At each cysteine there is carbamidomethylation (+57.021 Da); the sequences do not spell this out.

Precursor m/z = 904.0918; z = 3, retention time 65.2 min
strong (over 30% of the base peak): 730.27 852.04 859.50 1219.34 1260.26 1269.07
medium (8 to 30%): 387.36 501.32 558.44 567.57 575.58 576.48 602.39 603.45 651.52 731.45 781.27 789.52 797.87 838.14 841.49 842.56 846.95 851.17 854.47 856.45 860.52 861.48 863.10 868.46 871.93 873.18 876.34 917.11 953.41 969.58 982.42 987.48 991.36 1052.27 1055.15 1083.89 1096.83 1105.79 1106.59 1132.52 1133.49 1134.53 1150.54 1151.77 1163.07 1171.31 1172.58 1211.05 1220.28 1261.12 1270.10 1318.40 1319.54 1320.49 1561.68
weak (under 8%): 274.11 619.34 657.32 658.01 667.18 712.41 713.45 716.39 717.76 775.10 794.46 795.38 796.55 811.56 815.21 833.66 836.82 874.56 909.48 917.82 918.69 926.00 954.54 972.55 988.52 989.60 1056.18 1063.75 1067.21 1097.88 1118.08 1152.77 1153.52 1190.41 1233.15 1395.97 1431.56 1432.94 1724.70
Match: EAEEHVVDDFFLEYQEQTNLVR, confident, 99%
Mass error: -0.8 ppm; Explained intensity: 37%; Bond coverage: 12 of 21; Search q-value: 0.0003; Source protein: Uncharacterized protein (TCDM_07430, V5AUM8); Position in protein: 144-165; Organism: Trypanosoma cruzi; Observed mass: 2709.254 Da; Residues the ladder does not order: E1-D8, D9-F11
Matched peaks: 274.11 y2, 387.36 y3, 501.32 y4, 602.39 y5, 603.45 y5 M+1, 712.41 y6-H2O, 716.39 b12^2, 730.27 y6, 731.45 y6 M+1, 781.27 b13^2, 841.49 y7-H2O, 859.50 y7, 909.48 b8, 969.58 y8-H2O, 982.42 b16-NH3^2 or b16-H2O^2, 987.48 y8, 988.52 y8 M+1, 991.36 b16^2, 1055.15 b17^2, 1105.79 b18^2, 1132.52 y9-H2O, 1150.54 y9, 1219.34 b20^2, 1269.07 b21^2, 1318.40 b11, 1319.54 b11 M+1, 1431.56 b12

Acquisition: Sample origin: Trypanosoma cruzi Dm28c. Experimental condition: strain: Dm28c; genotype: wild type. The protease here was trypsin. The mass spectrometer was LTQ Orbitrap XL ETD. Fragment masses are of low resolution, good to about 0.5 m/z.